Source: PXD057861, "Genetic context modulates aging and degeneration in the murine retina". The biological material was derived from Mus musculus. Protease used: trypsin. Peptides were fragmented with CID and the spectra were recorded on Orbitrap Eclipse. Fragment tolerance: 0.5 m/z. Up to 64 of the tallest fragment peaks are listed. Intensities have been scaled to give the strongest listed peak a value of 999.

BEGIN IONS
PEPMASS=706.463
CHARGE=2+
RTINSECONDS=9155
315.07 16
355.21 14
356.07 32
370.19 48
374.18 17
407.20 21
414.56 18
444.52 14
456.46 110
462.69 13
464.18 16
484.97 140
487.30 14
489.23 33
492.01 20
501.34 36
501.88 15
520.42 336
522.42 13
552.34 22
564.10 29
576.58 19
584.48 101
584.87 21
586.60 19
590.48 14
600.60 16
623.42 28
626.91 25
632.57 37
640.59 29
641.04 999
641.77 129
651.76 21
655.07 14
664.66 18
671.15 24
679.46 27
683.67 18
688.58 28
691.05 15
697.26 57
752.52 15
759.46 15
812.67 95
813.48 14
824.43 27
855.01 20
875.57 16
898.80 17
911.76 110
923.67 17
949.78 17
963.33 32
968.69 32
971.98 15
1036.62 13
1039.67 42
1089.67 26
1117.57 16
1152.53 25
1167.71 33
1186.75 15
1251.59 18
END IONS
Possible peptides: {"(tmtpro)-ALPLIVGAQLI": "90%"}
Modifications: a TMTpro tag on the N-terminus
Formula: C61[13C]7H119N13[15N]2O16
Calculated mass: 1410.9135 Da
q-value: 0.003
Source protein: Heterochromatin protein 1-binding protein 3 (Hp1bp3, Q3TEA8)
Position in protein: 15-25
Precursor neutral mass: 1410.911 Da
Residues whose order the peaks leave open: A1-L2, P3-I5
Interpreted peaks:
mz,ion
489.23,b2
501.34,y5
812.67,b5
813.48,b5 M+1
911.76,b6
968.69,b7
1039.67,b8
1167.71,b9